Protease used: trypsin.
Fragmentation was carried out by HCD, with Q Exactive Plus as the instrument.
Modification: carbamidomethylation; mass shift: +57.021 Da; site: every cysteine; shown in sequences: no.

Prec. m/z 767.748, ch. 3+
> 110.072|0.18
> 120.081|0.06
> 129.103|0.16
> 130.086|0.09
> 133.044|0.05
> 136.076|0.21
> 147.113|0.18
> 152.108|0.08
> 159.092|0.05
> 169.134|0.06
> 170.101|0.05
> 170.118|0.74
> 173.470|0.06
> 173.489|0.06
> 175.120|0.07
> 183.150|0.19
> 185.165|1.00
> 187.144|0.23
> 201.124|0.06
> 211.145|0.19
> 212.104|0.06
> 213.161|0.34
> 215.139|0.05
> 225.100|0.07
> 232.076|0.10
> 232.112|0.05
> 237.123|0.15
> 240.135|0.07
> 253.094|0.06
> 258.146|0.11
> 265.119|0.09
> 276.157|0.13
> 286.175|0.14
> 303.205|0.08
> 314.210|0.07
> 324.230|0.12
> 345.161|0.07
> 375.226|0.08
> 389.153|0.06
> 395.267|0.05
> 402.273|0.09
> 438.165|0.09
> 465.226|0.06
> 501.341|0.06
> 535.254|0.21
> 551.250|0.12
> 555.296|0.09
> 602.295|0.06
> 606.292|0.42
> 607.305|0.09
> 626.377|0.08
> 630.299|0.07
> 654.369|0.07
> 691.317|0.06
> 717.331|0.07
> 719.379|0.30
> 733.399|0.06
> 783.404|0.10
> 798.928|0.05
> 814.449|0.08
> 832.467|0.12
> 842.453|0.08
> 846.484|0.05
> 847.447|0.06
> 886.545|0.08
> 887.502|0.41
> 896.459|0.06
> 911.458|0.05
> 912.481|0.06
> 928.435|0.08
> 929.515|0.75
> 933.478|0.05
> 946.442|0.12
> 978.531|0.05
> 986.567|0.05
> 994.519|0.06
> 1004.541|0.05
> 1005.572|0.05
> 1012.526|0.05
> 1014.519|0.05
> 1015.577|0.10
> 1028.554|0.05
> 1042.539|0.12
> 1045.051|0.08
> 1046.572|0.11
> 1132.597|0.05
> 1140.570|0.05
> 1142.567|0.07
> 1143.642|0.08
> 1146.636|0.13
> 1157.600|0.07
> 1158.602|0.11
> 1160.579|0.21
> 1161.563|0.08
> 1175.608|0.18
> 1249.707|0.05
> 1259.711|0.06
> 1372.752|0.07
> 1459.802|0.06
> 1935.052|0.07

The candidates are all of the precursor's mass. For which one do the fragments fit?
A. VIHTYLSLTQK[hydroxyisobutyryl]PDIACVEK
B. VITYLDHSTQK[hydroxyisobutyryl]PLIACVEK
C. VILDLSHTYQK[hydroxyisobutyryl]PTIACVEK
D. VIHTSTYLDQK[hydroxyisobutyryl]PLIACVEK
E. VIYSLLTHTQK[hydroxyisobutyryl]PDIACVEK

The answer is B.

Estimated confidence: very likely, 90%
Peak annotations:
- immonium H, 110.07
- y1-H2O+, 129.10
- y1-NH3+, 130.09
- immonium C(cam), 133.04
- immonium Y, 136.08
- y1+, 147.11
- internal PL-CO, 183.15
- a2+, 185.17
- internal IT-CO, 187.14
- internal PL, 211.15
- b2+, 213.16
- internal IT, 215.14
- internal HS, 225.10
- internal AC, 232.08
- internal TY-CO, 237.12
- internal DH, 253.09
- y2-H2O+, 258.15
- internal TY, 265.12
- y2+, 276.16
- b3+, 314.21
- internal PLI, 324.23
- internal IAC, 345.16
- y3+, 375.23
- internal CVE, 389.15
- internal PLIA, 395.27
- y4+, 535.25
- internal PLIAC, 555.30
- y5+, 606.29
- internal PLIACV, 654.37
- y6+, 719.38
- b13-NH3++, 783.40
- y13++, 798.93
- y7-H2O+, 814.45
- y7+, 832.47
- b7+, 842.45
- y14-H2O++, 847.45
- b8-H2O+, 911.46
- y8-NH3+, 912.48
- y8+, 929.52
- y16++, 994.52
- b17-H2O++, 1004.54
- b9-H2O+, 1012.53
- y17++, 1045.05
- b10-H2O+, 1140.57
- y9+, 1143.64
- b10+, 1158.60
- y11+, 1372.75
- y12+, 1459.80